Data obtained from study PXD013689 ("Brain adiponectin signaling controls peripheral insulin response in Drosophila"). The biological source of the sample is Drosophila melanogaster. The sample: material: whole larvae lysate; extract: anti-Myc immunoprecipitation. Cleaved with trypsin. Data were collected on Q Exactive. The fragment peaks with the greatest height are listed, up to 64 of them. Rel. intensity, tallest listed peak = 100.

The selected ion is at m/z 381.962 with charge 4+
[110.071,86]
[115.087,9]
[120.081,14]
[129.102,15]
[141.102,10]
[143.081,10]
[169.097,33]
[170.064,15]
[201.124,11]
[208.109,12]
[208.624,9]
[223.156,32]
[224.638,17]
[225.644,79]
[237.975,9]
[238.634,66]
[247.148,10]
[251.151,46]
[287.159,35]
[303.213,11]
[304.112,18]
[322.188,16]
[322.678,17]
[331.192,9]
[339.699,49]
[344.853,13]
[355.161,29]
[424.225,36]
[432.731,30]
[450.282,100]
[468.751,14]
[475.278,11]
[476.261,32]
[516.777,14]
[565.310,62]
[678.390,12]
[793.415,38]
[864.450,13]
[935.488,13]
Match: HLKNPAADLDFRK
Match probability: 99%
Also possible: none in contention
Mods: none; Calculated monoisotopic mass: 1523.8209 Da; Matched intensity: 90%; Cleavages seen: 9 of 12; From protein: Protein smoothened (smo, P91682); Taxon: Drosophila melanogaster; Neutral mass: 1523.819 Da; Residues whose order the peaks leave open: H1-L2, K3-N4, R12-K13
Fragment matches:
[110.071,86] [immonium H]
[115.087,9] [int. AA-CO]
[120.081,14] [immonium F]
[129.102,15] [y(1)-H2O]
[141.102,10] [int. PA-CO]
[143.081,10] [int. AA]
[169.097,33] [int. PA]
[170.064,15] [unknown]
[201.124,11] [unknown]
[208.109,12] [unknown]
[208.624,9] [unknown]
[223.156,32] [a(2)]
[224.638,17] [unknown]
[225.644,79] [y(3)^2]
[237.975,9] [unknown]
[238.634,66] [b(4)-NH3^2]
[247.148,10] [b(4)^2]
[251.151,46] [b(2)]
[287.159,35] [b(5)-NH3^2]
[303.213,11] [y(2)]
[304.112,18] [unknown]
[322.188,16] [b(6)-H2O^2]
[322.678,17] [b(6)-NH3^2]
[331.192,9] [b(6)^2]
[339.699,49] [y(5)^2]
[344.853,13] [y(9)^3]
[355.161,29] [int. PAAD]
[424.225,36] [b(8)^2]
[432.731,30] [y(7)^2]
[450.282,100] [y(3)]
[468.751,14] [unknown]
[475.278,11] [b(4)-H2O]
[476.261,32] [b(4)-NH3]
[516.777,14] [y(9)^2]
[565.310,62] [y(4)]
[678.390,12] [y(5)]
[793.415,38] [y(6)]
[864.450,13] [y(7)]
[935.488,13] [y(8)]